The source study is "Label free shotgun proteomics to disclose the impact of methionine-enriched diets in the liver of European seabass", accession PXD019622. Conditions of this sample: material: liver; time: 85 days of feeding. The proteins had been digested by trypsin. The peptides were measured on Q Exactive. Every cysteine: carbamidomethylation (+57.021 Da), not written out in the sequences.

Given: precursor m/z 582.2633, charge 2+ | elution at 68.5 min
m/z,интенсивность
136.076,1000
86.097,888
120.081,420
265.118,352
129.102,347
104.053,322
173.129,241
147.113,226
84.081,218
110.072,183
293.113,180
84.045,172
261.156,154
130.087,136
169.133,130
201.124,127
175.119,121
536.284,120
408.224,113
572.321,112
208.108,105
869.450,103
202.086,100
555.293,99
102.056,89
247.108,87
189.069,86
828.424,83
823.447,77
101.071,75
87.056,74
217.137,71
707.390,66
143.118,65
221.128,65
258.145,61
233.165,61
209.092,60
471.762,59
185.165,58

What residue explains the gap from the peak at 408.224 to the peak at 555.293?
The gap comes to 147.069. The residue that fits is phenylalanine (F), residue mass 147.068.

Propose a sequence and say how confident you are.
MGM(+15.99)SSVFFNK (confidence 95%)

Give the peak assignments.
147.113 (y1); 261.156 (y2); 408.224 (y3); 555.293 (y4); 828.424 (y7); 189.069 (b2); 129.102 (y1-H2O); 130.087 (y1-NH3); 84.081 (imm(K-NH3)); 87.056 (imm(N)); 104.053 (imm(M)); 120.081 (imm(F))

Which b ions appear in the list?
b2.